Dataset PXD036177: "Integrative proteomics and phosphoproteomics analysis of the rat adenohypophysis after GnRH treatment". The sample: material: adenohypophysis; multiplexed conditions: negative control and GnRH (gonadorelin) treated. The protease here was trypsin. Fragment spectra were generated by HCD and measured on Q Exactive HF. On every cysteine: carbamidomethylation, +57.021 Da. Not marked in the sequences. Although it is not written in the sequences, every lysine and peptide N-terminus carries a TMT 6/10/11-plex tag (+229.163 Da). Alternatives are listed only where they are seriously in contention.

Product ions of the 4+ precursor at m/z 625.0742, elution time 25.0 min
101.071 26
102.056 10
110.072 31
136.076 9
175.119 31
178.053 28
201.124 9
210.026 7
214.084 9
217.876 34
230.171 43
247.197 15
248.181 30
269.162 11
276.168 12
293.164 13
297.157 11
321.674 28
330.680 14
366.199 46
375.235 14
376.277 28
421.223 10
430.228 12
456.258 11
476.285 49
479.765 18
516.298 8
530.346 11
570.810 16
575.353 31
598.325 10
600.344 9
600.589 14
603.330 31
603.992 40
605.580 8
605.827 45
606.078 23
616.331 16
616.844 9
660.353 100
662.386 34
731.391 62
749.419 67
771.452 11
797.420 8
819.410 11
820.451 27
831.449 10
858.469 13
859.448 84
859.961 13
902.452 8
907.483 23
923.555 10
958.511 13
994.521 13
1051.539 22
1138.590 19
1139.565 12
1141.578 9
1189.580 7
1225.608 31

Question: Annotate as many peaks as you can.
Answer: 175.119 [y1], 276.168 [y2], 375.235 [y3], 476.285 [y4], 575.353 [y5], 662.386 [y6], 749.419 [y7], 820.451 [y8], 907.483 [y9], 994.521 [y10], 1051.539 [y11], 1225.608 [y13], 516.298 [b4], 603.330 [b5], 660.353 [b6], 731.391 [b7], 859.448 [b8], 958.511 [b9], 1141.578 [b12-H2O], 831.449 [a8], 201.124 [internal SI], 101.071 [immonium Q], 230.171 [whole tag]

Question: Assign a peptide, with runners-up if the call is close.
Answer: AASGSGAQVGGSISSGSSASSVTVTR
ID confidence: 99%